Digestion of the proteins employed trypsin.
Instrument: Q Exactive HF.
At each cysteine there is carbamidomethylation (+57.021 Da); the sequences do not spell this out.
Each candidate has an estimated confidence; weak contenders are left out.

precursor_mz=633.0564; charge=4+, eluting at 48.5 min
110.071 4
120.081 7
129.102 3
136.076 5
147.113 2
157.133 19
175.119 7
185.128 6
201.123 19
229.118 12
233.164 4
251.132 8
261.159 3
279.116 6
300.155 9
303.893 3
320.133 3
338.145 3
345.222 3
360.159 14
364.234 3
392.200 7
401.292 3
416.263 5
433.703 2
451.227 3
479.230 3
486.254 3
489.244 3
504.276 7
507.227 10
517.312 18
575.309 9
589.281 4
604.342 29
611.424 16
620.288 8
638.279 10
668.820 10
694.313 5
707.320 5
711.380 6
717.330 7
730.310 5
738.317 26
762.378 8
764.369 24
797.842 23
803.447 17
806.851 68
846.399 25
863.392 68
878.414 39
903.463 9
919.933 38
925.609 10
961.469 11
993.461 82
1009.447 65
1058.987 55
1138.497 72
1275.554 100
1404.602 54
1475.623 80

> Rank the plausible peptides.
1) ALDIMFILHAEHEMNCSTAAVR [99%]

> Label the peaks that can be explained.
175.119 y1 | 345.222 y3 | 416.263 y4 | 517.312 y5 | 604.342 y6 | 764.369 y7 | 878.414 y8 | 1009.447 y9 | 1138.497 y10 | 1275.554 y11 | 638.279 y11^2 | 1404.602 y12 | 1475.623 y13 | 738.317 y13^2 | 806.851 y14^2 | 863.392 y15^2 | 919.933 y16^2 | 993.461 y17^2 | 1058.987 y18^2 | 185.128 b2 | 300.155 b3 | 589.281 b15^3 | 797.842 y14-18^2 | 157.133 a2 | 201.123 int(LD-28) | 229.118 int(LD) | 233.164 int(FI-28) | 261.159 int(FI) | 279.116 int(MF) | 320.133 int(HAE-18) | 338.145 int(HAE) | 360.159 int(DIM) | 364.234 int(ILH) | 392.200 int(IMF) | 451.227 int(LHAE) | 507.227 int(DIMF) | 110.071 imm H | 120.081 imm F

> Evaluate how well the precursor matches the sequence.
The calculated m/z comes out at 633.0566, for an error of -0.4 ppm.

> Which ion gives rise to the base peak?
Peak m/z 1275.554 -> y11: the last 11 residues (HEMNCSTAAVR), charge 1+.

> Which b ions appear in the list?
b2, b3 and b15.

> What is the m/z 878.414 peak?
Ion: y8. m/z: 878.414. Corresponds to the last 8 residues (NCSTAAVR), charge 1+.